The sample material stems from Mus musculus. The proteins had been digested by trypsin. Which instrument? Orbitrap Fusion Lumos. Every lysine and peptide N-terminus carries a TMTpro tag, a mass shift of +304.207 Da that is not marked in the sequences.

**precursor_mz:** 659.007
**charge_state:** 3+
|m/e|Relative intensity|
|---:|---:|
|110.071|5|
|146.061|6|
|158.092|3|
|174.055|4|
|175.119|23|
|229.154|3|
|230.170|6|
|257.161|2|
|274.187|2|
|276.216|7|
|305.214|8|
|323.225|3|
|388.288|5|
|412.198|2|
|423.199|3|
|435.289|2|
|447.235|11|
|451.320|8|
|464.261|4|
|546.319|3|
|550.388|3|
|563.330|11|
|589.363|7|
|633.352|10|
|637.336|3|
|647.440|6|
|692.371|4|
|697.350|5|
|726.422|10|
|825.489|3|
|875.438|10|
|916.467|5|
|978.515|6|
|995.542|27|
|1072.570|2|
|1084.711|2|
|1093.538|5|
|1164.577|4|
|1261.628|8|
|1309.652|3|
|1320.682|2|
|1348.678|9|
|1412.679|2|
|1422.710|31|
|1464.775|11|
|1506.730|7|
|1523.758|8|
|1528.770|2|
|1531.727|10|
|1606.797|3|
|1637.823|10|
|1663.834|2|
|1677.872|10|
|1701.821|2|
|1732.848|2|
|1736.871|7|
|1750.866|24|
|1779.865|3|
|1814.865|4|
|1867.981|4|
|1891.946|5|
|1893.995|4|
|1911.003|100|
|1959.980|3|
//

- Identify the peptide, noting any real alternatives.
  - M(+15.99)TGSPADRFEVW(+3.99)VR	90%

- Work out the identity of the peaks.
  y(12)	1422.71
y(7)	995.54
y(1)	175.12
y(3)-NH3	447.24
y(4)	563.33
b(12)-CH4SO	1637.82
b(4)-CH4SO	633.35
b(10)-CH4SO	1348.68
y(13)	1523.76
intact tag	305.21
y(10)-NH3	1261.63
y(13)-NH3	1506.73
y(7)-NH3	978.52
b(7)-CH4SO	916.47
y(8)-NH3	1093.54
b(4)	697.35
y(9)-NH3	1164.58
y(5)	692.37
y(3)	464.26
b(3)-CH4SO	546.32
y(1)-NH3	158.09
b(12)	1701.82
b(10)	1412.68
y(2)-NH3	257.16
y(2)	274.19
b(8)-CH4SO	1072.57

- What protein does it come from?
  Meprin A subunit alpha (Mep1a, P28825), residues 349 to 362.

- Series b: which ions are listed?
  b4, b10 and b12.

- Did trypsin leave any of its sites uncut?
  1 found, after R8.